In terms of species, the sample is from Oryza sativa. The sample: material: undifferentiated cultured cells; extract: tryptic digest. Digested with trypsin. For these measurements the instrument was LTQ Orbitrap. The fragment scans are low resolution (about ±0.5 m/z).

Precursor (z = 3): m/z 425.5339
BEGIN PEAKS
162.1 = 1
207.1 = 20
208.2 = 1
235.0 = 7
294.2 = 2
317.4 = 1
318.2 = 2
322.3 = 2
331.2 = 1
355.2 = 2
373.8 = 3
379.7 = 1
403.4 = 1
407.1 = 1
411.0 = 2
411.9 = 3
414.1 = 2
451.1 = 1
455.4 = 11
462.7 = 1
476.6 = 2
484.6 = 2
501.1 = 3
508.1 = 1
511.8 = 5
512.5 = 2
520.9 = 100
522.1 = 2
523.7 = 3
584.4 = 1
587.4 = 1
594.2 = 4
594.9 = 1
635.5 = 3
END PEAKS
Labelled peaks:
mz,ion
411.9,y(6)^2+
455.4,y(7)^2+
520.9,y(8)^2+
235.0,b(2)
511.8,y(8)-18^2+
207.1,a(2)
Ranked matches:
1. SFMSLDHYFK	very high, 99%
Mods: none; Elemental formula: C60H83N13O16S; Calculated monoisotopic mass: 1273.5801 Da; Precursor mass error: -0.2 ppm; Bond coverage: 3 of 9; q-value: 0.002; Precursor neutral mass: 1273.580 Da; Order not fixed by the main ion series: S1-F2, L5-K10